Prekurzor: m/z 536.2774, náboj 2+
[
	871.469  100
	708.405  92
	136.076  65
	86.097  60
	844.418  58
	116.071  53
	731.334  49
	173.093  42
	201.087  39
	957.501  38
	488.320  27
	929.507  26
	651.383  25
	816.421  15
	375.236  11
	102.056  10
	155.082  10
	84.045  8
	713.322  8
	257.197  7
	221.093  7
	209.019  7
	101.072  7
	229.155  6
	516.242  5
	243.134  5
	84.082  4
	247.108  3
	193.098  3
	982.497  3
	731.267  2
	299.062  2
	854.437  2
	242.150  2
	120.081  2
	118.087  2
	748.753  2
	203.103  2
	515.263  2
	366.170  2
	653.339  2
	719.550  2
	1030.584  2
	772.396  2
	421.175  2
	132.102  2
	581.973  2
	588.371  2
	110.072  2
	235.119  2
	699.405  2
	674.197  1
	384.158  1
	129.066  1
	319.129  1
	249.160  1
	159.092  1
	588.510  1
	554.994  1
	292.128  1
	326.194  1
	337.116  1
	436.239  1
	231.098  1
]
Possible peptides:
1. AEYGYIRTV, probability 0.99
Chemical formula: C49H74N12O15
Error: +0.5 ppm
Source protein: Plakophilin-2 (PKP2, Q99959)
Residues: 8-16
Neutral mass: 1070.540 Da
Ions assigned: 84.045 is imm E-H2O | 86.097 is imm L/I | 102.056 is imm E | 118.087 is y1+ | 136.076 is imm Y | 173.093 is a2+ | 193.098 is internal YG-CO | 201.087 is b2+ | 221.093 is internal YG | 326.194 is y5++ | 375.236 is y3+ | 384.158 is internal YGY | 421.175 is b4+ | 436.239 is y7++ | 488.320 is y4+ | 651.383 is y5+ | 708.405 is y6+ | 854.437 is y7-NH3+ | 871.469 is y7+ | 982.497 is y8-H2O+

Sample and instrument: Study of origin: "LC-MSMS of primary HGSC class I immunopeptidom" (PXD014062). Organism: Homo sapiens. These are peptides measured without any protease digest. Mass spectrometer used: Q Exactive HF.